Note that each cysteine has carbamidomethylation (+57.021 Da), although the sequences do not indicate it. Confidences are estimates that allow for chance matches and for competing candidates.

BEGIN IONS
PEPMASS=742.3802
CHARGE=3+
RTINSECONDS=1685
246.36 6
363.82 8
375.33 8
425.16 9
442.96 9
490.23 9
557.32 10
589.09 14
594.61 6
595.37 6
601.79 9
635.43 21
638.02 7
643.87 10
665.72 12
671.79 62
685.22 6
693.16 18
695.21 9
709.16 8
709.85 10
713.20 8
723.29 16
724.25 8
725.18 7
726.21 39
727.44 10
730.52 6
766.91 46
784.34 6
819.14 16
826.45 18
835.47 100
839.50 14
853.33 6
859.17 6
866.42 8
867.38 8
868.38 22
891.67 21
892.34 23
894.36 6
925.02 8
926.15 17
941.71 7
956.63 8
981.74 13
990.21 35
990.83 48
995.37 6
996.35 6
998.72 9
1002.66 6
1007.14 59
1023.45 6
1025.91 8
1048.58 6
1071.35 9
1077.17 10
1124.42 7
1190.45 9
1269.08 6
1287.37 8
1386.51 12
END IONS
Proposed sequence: VLTEIHSNETYVLHVDEAR
How sure: almost certain
Next best: none
Mods: none
Precursor mass error: +2.9 ppm
Bond coverage: 17 of 18
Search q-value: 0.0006
Neutral mass: 2224.119 Da
Annotation: 363.82 is y6^2+, 425.16 is b4-H2O, 442.96 is b4, 557.32 is y14^3+, 589.09 is y5, 601.79 is y10^2+, 638.02 is y16^3+, 671.79 is y17^3+, 693.16 is b6, 723.29 is y12^2+, 726.21 is y6, 766.91 is y13^2+, 819.14 is b14^2+, 826.45 is y14-H2O^2+, 835.47 is y14^2+, 868.38 is b15^2+, 892.34 is y15^2+, 894.36 is b8, 926.15 is b16^2+, 990.83 is b17^2+, 1007.14 is y17^2+, 1023.45 is b9, 1025.91 is b18^2+, 1124.42 is b10, 1287.37 is b11, 1386.51 is b12

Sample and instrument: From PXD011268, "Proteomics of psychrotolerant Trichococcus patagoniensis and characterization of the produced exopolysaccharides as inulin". Derived from Trichococcus patagoniensis. The sample: strain: DSM 18806T; material: cells; treatment: growth at 30 °C; extract: French press lysate, in-gel tryptic digest; fraction: gel slice a. Peptides were produced with trypsin as the protease. MS/MS on LTQ Orbitrap, fragmentation by CID. Fragments were measured at unit resolution, so match them within 0.5 m/z.